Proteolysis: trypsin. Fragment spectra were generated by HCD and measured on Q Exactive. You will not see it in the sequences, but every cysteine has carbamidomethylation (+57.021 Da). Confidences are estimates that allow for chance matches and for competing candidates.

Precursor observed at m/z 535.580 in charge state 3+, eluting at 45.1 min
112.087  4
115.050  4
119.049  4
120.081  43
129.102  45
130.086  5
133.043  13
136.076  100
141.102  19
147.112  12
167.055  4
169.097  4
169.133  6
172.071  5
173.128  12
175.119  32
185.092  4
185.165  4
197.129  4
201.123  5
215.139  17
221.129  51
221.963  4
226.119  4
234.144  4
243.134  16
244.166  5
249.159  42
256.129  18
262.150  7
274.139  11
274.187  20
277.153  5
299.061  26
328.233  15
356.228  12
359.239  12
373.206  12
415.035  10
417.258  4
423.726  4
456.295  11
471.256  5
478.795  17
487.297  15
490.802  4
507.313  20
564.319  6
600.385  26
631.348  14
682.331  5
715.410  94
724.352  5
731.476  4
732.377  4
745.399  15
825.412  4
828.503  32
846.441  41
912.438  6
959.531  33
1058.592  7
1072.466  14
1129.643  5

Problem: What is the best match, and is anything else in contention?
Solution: TFNGICSTCFK(+114.04)R
How sure: 0.99

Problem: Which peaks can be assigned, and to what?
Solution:
  221.129 a2
  120.081 immonium F
  175.119 y1
  1072.466 y7
  133.043 immonium C(cam)
  912.438 y6
  564.319 y3
  724.352 y4
  825.412 y5
  417.258 y2
  112.087 immonium R-NH3

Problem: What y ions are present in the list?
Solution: y1, y2, y3, y4, y5, y6 and y7.